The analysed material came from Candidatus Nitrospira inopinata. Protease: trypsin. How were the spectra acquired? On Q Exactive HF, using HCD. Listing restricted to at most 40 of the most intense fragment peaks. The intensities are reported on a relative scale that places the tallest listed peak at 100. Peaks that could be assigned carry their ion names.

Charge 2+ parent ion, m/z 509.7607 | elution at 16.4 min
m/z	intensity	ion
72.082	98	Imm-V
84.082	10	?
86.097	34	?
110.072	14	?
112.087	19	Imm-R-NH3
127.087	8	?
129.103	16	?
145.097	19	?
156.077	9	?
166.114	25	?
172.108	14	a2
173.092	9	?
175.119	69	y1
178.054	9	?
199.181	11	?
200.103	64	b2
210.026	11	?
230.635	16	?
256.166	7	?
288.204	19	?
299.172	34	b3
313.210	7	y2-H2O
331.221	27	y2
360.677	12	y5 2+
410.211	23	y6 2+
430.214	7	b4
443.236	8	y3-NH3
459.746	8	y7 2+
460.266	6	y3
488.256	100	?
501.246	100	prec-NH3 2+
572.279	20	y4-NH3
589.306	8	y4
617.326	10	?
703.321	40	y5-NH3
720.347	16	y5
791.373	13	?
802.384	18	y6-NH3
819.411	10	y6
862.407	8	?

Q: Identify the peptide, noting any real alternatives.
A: (carb)-GVVMEERR
Probability: 0.90

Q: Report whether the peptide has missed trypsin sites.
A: Missed after R7; count 1.

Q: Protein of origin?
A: Putative Peptidase M16 (NITINOP_1496, A0A0S4KQ42), residues 227 to 234.

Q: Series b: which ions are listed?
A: b2, b3 and b4.

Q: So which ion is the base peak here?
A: m/z 501.246 is prec-NH3 2+: the whole peptide after loss of ammonia.